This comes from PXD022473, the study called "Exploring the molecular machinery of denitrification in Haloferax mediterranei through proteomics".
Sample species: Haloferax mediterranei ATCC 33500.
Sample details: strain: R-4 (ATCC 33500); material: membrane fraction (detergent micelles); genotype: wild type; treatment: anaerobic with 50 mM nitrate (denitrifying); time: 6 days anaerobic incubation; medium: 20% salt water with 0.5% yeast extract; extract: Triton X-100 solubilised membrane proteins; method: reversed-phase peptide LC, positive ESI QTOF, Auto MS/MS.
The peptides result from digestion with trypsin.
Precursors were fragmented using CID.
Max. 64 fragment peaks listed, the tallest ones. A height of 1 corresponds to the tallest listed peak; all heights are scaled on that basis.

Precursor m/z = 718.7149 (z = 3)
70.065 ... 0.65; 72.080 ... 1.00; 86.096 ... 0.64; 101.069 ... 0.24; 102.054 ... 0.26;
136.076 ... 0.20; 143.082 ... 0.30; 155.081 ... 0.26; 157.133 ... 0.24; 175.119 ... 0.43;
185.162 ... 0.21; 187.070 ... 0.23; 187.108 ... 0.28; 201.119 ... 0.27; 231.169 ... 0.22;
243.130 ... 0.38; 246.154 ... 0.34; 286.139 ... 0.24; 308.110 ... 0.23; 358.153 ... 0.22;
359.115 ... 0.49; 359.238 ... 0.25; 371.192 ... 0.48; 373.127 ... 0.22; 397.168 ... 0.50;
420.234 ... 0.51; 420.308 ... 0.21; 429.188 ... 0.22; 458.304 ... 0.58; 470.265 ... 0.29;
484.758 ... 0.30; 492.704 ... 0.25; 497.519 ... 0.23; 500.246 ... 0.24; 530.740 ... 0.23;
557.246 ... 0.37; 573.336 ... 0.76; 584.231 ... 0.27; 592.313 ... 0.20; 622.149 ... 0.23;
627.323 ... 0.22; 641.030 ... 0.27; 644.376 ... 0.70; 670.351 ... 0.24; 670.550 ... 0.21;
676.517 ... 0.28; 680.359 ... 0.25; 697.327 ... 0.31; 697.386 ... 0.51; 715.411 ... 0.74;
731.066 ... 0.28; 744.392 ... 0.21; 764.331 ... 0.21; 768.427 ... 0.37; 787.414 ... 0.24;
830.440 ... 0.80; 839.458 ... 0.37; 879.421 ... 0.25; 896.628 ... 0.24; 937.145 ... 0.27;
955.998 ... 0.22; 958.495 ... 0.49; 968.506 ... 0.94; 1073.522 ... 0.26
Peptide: VIEQQVAAELDGADAADVIAR (prob. 0.90)
Monoisotopic mass: 2153.0964 Da
Precursor mass error: +12.3 ppm
Intensity explained: 51%
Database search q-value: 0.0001
Source protein: Protein-export membrane protein SecD (secD, I3R6A1)
Neutral mass: 2153.123 Da
Order not shown by the fragments: V1-Q4, Q5-V6, G12-A13
Assignments:
70.065 ... 0.65 ?; 72.080 ... 1.00 imm. V; 86.096 ... 0.64 imm. L/I; 101.069 ... 0.24 ?; 102.054 ... 0.26 imm. E;
136.076 ... 0.20 ?; 143.082 ... 0.30 int(AA); 155.081 ... 0.26 ?; 157.133 ... 0.24 ?; 175.119 ... 0.43 y1;
185.162 ... 0.21 a2; 187.070 ... 0.23 int(AD); 187.108 ... 0.28 ?; 201.119 ... 0.27 ?; 231.169 ... 0.22 ?;
243.130 ... 0.38 ?; 246.154 ... 0.34 y2; 286.139 ... 0.24 int(LDG); 308.110 ... 0.23 ?; 358.153 ... 0.22 ?;
359.115 ... 0.49 ?; 359.238 ... 0.25 y3; 371.192 ... 0.48 int(IEQ); 373.127 ... 0.22 ?; 397.168 ... 0.50 ?;
420.234 ... 0.51 ?; 420.308 ... 0.21 ?; 429.188 ... 0.22 ?; 458.304 ... 0.58 y4; 470.265 ... 0.29 b4;
484.758 ... 0.30 ?; 492.704 ... 0.25 ?; 497.519 ... 0.23 ?; 500.246 ... 0.24 ?; 530.740 ... 0.23 ?;
557.246 ... 0.37 ?; 573.336 ... 0.76 y5; 584.231 ... 0.27 ?; 592.313 ... 0.20 ?; 622.149 ... 0.23 ?;
627.323 ... 0.22 ?; 641.030 ... 0.27 ?; 644.376 ... 0.70 y6; 670.351 ... 0.24 ?; 670.550 ... 0.21 ?;
676.517 ... 0.28 ?; 680.359 ... 0.25 b6-NH3; 697.327 ... 0.31 ?; 697.386 ... 0.51 b6; 715.411 ... 0.74 y7;
731.066 ... 0.28 ?; 744.392 ... 0.21 ?; 764.331 ... 0.21 ?; 768.427 ... 0.37 b7; 787.414 ... 0.24 ?;
830.440 ... 0.80 y8; 839.458 ... 0.37 b8; 879.421 ... 0.25 ?; 896.628 ... 0.24 ?; 937.145 ... 0.27 ?;
955.998 ... 0.22 ?; 958.495 ... 0.49 y10; 968.506 ... 0.94 b9; 1073.522 ... 0.26 y11